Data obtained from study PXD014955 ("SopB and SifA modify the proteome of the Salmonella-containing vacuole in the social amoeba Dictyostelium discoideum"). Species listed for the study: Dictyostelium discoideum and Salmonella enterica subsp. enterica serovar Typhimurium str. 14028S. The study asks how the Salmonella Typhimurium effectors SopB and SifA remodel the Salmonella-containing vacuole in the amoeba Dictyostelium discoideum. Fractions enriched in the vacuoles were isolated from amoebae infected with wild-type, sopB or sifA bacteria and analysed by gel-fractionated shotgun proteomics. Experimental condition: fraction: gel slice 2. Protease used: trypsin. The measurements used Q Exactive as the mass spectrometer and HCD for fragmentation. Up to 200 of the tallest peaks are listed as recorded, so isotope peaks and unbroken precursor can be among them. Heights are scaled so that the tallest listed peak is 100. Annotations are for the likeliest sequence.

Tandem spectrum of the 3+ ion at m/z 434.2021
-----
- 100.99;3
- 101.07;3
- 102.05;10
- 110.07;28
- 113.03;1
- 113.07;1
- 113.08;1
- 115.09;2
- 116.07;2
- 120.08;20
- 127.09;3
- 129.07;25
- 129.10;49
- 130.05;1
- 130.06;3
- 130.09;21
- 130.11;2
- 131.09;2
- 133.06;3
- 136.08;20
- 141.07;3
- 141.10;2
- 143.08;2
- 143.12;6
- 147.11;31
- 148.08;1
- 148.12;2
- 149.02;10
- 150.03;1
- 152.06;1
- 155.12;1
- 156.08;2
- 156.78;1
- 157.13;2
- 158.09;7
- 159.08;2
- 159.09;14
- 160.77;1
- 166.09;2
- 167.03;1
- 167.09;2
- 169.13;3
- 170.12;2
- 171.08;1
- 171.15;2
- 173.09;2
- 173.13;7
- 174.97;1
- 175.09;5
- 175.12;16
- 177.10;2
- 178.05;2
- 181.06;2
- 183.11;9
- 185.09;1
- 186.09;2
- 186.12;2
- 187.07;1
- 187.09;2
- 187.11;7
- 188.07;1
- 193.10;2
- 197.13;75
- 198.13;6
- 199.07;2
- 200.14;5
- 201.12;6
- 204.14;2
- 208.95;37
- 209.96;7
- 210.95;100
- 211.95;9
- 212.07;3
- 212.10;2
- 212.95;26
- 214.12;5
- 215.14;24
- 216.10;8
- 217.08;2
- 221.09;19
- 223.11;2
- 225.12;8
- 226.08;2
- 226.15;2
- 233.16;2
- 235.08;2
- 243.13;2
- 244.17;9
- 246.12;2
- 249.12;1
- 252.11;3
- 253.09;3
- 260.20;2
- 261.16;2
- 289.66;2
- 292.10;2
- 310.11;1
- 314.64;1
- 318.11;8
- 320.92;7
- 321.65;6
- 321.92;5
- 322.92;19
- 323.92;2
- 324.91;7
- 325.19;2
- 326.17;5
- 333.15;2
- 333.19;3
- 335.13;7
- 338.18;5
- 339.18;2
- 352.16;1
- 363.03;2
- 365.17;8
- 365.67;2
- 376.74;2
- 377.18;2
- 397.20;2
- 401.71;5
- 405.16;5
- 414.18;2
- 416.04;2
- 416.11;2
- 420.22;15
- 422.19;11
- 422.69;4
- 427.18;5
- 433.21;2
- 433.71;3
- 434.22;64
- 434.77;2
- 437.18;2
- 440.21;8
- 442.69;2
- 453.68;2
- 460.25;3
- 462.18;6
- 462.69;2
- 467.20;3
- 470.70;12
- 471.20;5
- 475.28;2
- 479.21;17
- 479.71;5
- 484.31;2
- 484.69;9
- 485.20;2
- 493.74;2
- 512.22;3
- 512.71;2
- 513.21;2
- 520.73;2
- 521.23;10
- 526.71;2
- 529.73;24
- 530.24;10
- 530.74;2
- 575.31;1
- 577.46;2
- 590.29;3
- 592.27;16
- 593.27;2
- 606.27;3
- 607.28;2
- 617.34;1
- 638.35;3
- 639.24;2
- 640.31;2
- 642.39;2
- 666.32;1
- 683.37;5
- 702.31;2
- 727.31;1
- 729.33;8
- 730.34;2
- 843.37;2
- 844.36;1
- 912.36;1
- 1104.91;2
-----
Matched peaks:
147.11,y1
333.19,y2
420.22,y3
592.27,y5
729.33,y6
365.17,y6^2
843.37,y7
422.19,y7^2
479.21,y8^2
529.73,y9^2
243.13,b2
129.10,y1-18
130.09,y1-17
470.70,y8-17^2
520.73,y9-18^2
521.23,y9-17^2
225.12,b2-18
326.17,b3-18
440.21,b4-18
102.05,a1
215.14,a2
310.11,int. HGD
467.20,int. TNNH
110.07,H immonium
159.09,W immonium
131.09,y1-17 13C
148.12,y1 13C
365.67,y6^2 13C
422.69,y7^2 13C
471.20,y8-17^2 13C
479.71,y8^2 13C
530.24,y9^2 13C
530.74,y9^2 13C2
593.27,y5 13C
730.34,y6 13C
Sequence: EITNNHGDSWK
Posterior probability: 99%
Formula: C55H81N17O20 | Monoisotopic mass: 1299.5844 Da | Error: +0.1 ppm | Bond coverage: 8 of 10 | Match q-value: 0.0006 | Protein match: NACHT domain-containing protein (DDB_G0293032, Q54CE3) | Organism: Dictyostelium discoideum | Measured neutral mass: 1299.584 Da | Residues whose order the peaks leave open: E1-I2, G7-D8